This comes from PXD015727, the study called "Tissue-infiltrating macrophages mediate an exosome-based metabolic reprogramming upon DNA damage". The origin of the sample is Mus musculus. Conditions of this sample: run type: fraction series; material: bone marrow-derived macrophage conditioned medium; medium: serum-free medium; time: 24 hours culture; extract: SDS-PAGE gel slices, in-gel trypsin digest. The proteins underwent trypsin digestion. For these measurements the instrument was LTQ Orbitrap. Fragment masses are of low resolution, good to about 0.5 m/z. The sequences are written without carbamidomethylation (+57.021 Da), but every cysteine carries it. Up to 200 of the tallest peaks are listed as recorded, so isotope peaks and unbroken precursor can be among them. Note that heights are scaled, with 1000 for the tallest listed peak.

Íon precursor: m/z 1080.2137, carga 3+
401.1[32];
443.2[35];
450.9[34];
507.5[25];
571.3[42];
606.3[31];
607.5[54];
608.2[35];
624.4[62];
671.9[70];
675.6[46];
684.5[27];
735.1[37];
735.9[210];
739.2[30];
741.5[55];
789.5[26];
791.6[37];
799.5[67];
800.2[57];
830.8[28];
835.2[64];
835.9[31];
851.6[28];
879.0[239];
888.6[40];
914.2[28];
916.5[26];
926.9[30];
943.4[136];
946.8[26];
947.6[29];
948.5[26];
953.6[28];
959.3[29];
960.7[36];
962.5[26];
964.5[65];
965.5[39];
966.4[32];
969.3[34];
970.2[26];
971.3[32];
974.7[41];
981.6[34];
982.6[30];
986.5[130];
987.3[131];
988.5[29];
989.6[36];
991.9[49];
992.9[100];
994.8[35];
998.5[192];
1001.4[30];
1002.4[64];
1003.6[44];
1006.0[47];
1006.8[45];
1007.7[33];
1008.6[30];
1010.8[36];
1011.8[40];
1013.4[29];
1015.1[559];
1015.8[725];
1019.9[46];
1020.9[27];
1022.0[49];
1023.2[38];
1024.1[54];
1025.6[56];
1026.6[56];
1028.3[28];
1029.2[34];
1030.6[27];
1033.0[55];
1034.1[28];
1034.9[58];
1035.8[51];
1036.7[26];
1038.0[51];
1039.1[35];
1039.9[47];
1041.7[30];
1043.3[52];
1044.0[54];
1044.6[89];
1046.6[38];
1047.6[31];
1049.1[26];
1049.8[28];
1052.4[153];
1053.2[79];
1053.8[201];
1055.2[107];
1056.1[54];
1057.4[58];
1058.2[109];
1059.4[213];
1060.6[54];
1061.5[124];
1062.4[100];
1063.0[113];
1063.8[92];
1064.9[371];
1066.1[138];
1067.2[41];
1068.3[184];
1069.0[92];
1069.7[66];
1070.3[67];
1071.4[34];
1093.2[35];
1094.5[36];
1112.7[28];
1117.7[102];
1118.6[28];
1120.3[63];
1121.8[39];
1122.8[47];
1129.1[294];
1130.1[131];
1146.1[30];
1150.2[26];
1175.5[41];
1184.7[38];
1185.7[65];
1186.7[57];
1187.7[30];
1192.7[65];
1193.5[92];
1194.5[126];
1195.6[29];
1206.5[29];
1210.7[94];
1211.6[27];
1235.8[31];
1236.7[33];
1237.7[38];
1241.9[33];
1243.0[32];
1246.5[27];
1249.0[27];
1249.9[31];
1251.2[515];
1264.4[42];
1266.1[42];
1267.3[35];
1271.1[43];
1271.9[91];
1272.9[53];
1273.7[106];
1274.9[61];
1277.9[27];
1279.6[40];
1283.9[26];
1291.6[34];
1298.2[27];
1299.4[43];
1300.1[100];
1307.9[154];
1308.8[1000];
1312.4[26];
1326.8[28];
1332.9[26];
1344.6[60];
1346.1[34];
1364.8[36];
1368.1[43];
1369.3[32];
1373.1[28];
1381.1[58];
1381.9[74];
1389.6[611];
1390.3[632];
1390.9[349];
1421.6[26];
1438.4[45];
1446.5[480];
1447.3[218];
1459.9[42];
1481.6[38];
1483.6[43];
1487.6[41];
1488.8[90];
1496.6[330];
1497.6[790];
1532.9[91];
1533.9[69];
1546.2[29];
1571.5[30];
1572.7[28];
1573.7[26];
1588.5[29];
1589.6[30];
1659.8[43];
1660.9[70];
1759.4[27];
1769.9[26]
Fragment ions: y17^2+ at 943.4; y18^2+ at 986.5; y19^2+ at 1015.1; y20^2+ at 1064.9; y21^2+ at 1129.1; y24^2+ at 1307.9; y25^2+ at 1389.6; y26^2+ at 1446.5; y27^2+ at 1496.6; y27^3+ at 998.5; b5 at 624.4; b6 at 739.2; b10 at 1210.7; b13 at 1483.6; b16 at 1769.9; b28^2+ at 1532.9; b10-NH3 or y22^2+ at 1193.5; b10 iso1 at 1211.6
Top candidate: M(ox)VTLYDNEEVGSESAQGAQSLLTELILRR
Posterior probability: 0.98
Monoisotopic mass: 3237.6187 Da | Explained intensity: 22% | Backbone bonds with an ion: 13 of 28 | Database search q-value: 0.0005 | Observed mass: 3237.619 Da | Order taken from the database: M1-V2, N7-E8, S14-Q16, G17-R28